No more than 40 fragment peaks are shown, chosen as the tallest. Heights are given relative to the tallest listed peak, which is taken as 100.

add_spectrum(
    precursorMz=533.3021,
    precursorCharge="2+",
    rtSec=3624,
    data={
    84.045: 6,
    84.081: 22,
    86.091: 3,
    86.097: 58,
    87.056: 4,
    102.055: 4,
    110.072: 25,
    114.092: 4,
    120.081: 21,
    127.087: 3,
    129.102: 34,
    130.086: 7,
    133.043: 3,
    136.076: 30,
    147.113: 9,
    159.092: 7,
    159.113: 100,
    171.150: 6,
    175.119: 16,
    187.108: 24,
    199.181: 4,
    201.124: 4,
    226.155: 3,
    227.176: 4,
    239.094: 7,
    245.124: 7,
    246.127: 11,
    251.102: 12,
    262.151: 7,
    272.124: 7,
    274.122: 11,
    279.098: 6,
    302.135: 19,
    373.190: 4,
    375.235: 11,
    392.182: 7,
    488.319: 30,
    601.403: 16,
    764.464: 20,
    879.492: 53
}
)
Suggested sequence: SVDYILISR (0.99)
Chemical formula: C48H80N12O15
Mass error: +2.8 ppm
Share of listed intensity explained: 68%
Bonds covered: 7 of 8
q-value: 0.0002
Source protein: Phosphatidylinositol-3-phosphatase SAC1 (DPMN_170007, A0A9D4DXT4)
Location: 204-212
Taxon: Dreissena polymorpha
Measured neutral mass: 1064.590 Da
Order taken from the database: S1-V2
Ions assigned: 175.119 y1; 262.151 y2; 375.235 y3; 488.319 y4; 601.403 y5; 764.464 y6; 879.492 y7; 187.108 b2; 302.135 b3; 245.124 y2-17; 159.113 a2; 199.181 internal IL-28; 201.124 internal IS; 227.176 internal IL; 251.102 internal DY-28; 279.098 internal DY; 392.182 internal DYI; 86.097 imm(L/I); 136.076 imm(Y)

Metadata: Species: Dreissena polymorpha. Proteogenomic study of zebra mussel hemolymph combining RNA-seq-derived protein databases with shotgun proteomics to discover immune proteins in hemocytes and plasma. Four hemolymph-derived protein samples were analysed. The peptides come from proteins digested with trypsin. The instrument used was Q Exactive.